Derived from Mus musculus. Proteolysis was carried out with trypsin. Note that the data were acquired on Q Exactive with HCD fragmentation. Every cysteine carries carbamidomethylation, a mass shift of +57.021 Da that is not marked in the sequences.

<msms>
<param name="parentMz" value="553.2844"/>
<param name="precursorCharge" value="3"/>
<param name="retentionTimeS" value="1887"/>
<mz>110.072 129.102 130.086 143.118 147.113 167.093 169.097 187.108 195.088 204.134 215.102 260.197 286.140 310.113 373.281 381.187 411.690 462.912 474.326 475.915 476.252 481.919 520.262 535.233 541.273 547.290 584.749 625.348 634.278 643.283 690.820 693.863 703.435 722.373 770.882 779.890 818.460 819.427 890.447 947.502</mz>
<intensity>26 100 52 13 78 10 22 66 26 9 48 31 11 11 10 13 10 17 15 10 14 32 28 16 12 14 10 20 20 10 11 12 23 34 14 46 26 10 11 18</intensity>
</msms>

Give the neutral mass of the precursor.
Result 1656.831 Da; calc: (m/z − 1.00728) × 3.

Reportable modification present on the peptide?
No, none.

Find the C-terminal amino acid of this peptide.
That is lysine (K).

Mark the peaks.
147.113 y1, 260.197 y2, 373.281 y3, 474.326 y4, 703.435 y6, 818.460 y7, 947.502 y8, 693.863 y12++, 462.912 y12+++, 722.373 y13++, 481.919 y13+++, 779.890 y14++, 520.262 y14+++, 215.102 b2, 643.283 b12++, 129.102 y1-H2O, 130.086 y1-NH3, 770.882 y14-H2O++, 411.690 b8-H2O++, 634.278 b12-H2O++, 690.820 b13-H2O++, 187.108 a2, 167.093 int GH-CO, 195.088 int GH, 310.113 int DGH, 110.072 immonium H

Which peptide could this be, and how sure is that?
{"VDGHSSKEDTQTLLK": "near certain"}